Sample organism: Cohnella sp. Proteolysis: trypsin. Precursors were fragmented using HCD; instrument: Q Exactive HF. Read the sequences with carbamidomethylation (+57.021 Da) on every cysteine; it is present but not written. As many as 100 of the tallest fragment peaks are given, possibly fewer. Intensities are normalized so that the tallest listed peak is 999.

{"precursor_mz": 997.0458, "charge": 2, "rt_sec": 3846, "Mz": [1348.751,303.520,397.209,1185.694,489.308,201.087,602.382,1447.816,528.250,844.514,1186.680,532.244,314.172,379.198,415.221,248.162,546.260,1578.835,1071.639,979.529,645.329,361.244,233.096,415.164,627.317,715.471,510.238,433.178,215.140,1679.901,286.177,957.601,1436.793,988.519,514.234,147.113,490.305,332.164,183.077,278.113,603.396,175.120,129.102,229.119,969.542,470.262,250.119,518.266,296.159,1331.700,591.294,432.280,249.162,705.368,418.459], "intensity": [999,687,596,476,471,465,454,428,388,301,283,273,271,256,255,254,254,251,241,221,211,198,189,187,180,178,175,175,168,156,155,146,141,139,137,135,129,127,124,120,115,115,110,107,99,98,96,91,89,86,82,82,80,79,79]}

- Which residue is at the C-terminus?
  That is lysine (K).

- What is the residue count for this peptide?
  Its length is 18 residues.

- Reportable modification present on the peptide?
  Nope.

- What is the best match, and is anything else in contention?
  * EAITMVYNNIEILGAITK 99%

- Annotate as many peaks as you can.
  1348.751	y12+
397.209	b4-H2O+
1185.694	y11+
489.308	y5+
201.087	b2+
602.382	y6+
1447.816	y13+
528.250	b5-H2O+
844.514	y8+
314.172	b3+
415.221	b4+
248.162	y2+
546.260	b5+
1071.639	y10+
645.329	b6+
361.244	y3+
233.096	internal TM
627.317	b6-H2O+
715.471	y7+
215.140	internal IT
1679.901	y15+
286.177	a3+
957.601	y9+
988.519	precursor-NH3++
147.113	y1+
332.164	internal TMV
183.077	b2-H2O+
278.113	internal YN
129.102	y1-H2O+
470.262	internal NIEI
250.119	internal YN-CO
518.266	a5+
296.159	b3-H2O+
432.280	y4+